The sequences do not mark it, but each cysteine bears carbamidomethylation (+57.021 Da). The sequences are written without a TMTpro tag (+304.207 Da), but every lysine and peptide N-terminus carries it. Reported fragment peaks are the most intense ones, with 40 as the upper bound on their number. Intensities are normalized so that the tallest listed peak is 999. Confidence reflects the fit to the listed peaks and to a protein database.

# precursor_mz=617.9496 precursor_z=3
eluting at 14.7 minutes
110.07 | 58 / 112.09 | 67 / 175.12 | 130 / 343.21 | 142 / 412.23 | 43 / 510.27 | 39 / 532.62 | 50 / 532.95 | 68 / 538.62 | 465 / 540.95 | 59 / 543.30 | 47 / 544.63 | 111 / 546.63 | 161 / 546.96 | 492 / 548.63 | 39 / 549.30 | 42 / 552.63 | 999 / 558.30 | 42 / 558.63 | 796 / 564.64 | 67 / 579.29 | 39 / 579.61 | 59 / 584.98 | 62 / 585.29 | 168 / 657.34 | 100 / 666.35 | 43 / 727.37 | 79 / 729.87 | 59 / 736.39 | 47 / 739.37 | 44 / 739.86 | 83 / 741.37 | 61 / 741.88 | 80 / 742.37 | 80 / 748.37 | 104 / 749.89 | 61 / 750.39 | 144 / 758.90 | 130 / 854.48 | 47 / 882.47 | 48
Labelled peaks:
175.12: y1 +R
343.21: y3 +PA
882.47: b6
510.27: b7(2+) +H
412.23: y4-H3PO4
854.48: a6
585.29: p-H3PO4(3+)
110.07: imm(H)
112.09: imm(R-NH3)
Match: RGGSGYHS(ph)RS(ph)PAR
Reliability: 75%
Runners-up: RGGS(ph)GYHSRS(ph)PAR - 10%
Species: Homo sapiens
Precursor neutral mass: 1850.827 Da

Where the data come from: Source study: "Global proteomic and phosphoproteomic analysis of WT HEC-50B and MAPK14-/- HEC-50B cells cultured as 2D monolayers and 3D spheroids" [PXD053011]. The specimen is from Homo sapiens. The sample: strain: HEC-50B; material: cells; time: 12 days culture; extract: phosphopeptides (Fe-NTA enrichment); mixed conditions: wild type and MAPK14 knockout, 2D monolayer and 3D spheroid; fraction: 2. Proteolysis was carried out with trypsin. The peptide ions were fragmented by HCD; the mass spectrometer was Orbitrap Exploris 480.